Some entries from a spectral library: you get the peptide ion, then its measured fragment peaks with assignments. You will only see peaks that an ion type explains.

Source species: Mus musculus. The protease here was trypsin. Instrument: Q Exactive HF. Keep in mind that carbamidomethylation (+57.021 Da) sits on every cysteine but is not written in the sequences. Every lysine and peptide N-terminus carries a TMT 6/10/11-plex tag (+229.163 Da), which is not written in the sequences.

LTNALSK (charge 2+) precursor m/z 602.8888
-----
	230.170  999 = tag ion
	287.136  18 = int TNA
	315.259  133 = a1
	343.254  153 = b1
	376.276  254 = y1
	444.303  56 = b2
	463.309  138 = y2
	530.352  21 = a3
	558.346  91 = b3
	576.392  73 = y3
	593.884  12 = precursor-H2O^2+
	629.383  102 = b4
	647.429  20 = y4
	714.471  18 = a5
	742.469  61 = b5
	743.460  16 = y5-H2O
	761.467  82 = y5
	829.504  11 = b6
	862.522  79 = y6
-----
How sure: 99%